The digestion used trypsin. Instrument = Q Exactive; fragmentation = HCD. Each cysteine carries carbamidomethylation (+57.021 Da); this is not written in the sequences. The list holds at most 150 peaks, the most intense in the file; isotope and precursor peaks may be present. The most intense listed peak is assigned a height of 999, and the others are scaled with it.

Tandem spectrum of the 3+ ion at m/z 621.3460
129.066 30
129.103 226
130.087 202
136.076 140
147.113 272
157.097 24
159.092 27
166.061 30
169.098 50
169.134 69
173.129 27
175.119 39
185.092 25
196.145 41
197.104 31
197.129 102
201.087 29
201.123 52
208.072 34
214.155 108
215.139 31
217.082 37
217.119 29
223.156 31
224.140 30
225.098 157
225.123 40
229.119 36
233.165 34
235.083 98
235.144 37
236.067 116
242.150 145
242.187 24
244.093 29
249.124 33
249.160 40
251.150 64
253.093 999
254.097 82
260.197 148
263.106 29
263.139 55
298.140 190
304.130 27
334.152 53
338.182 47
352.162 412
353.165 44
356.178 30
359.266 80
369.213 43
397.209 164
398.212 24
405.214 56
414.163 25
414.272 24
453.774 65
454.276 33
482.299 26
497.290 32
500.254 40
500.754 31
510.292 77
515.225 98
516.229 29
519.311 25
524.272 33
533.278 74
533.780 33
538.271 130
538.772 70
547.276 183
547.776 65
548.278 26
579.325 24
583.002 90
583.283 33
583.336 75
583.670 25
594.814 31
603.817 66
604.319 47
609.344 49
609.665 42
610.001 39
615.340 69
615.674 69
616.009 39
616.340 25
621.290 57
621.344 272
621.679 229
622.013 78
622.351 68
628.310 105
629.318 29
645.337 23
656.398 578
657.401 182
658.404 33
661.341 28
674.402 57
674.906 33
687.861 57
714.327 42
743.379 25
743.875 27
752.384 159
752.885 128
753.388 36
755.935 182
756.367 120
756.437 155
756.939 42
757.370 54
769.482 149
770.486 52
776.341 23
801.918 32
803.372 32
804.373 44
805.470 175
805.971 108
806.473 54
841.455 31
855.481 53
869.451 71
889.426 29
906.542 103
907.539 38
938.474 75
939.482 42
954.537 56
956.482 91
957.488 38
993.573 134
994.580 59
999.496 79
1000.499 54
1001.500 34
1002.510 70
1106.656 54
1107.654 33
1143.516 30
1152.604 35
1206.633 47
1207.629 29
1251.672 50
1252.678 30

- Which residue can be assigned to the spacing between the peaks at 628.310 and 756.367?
  Difference 128.057, in line with glutamine (Q) (residue mass 128.059).

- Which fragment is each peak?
  147.113: y1 +K
260.197: y2 +L
359.266: y3 +V
656.398: y6 +PAE
769.482: y7 +L
906.542: y8 +H
453.774: y8++
993.573: y9 +S
497.290: y9++
1106.656: y10 +L
674.402: y12++ +LQ
755.935: y13++ +Y
805.470: y14++ +V
583.002: y15+++ +H
253.093: b2 +DH
352.162: b3 +V
515.225: b4 +Y
628.310: b5 +L
756.367: b6 +Q
869.451: b7 +L
956.482: b8 +S
547.276: b9++ +H
1206.633: b10 +L
603.817: b10++
687.861: b12++ +PA
752.384: b13++ +E
801.918: b14++ +V
129.103: y1-H2O
130.087: y1-NH3
242.187: y2-H2O
609.344: y11-NH3++
235.083: b2-H2O
334.152: b3-H2O
938.474: b8-H2O
538.271: b9-H2O++
594.814: b10-H2O++
743.379: b13-H2O++
743.875: b13-NH3++
225.098: a2
841.455: a7
615.340: prec-H2O+++
621.344: prec+++
169.098: int. PA
173.129: int. LS-CO
201.087: int. AE
201.123: int. LS
214.155: int. LQ-CO
223.156: int. HL-CO
229.119: int. EV
235.144: int. VY-CO
242.150: int. LQ
251.150: int. HL
263.139: int. VY
298.140: int. PAE
338.182: int. LSH
397.209: int. PAEV
405.214: int. YLQ
510.292: int. PAEVL
136.076: imm(Y)
254.097: b2 iso1
353.165: b3 iso1
398.212: int. PAEV iso1
454.276: y8++ iso1
516.229: b4 iso1
538.772: b9-H2O++ iso1
547.776: b9++ iso1
548.278: b9++ iso2
583.336: y15+++ iso1
583.670: y15+++ iso2
604.319: b10++ iso1
615.674: prec-H2O+++ iso1
616.009: prec-H2O+++ iso2
616.340: prec-H2O+++ iso3
621.679: prec+++ iso1
622.013: prec+++ iso2
622.351: prec+++ iso3
629.318: b5 iso1
657.401: y6 iso1
658.404: y6 iso2
674.906: y12++ iso1
752.885: b13++ iso1
753.388: b13++ iso2
756.437: y13++ iso1
756.939: y13++ iso2
757.370: b6 iso1
770.486: y7 iso1
805.971: y14++ iso1
806.473: y14++ iso2
907.539: y8 iso1
939.482: b8-H2O iso1
957.488: b8 iso1
994.580: y9 iso1
1107.654: y10 iso1
1207.629: b10 iso1

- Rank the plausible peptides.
  1. DHVYLQLSHLPAEVLK (99%)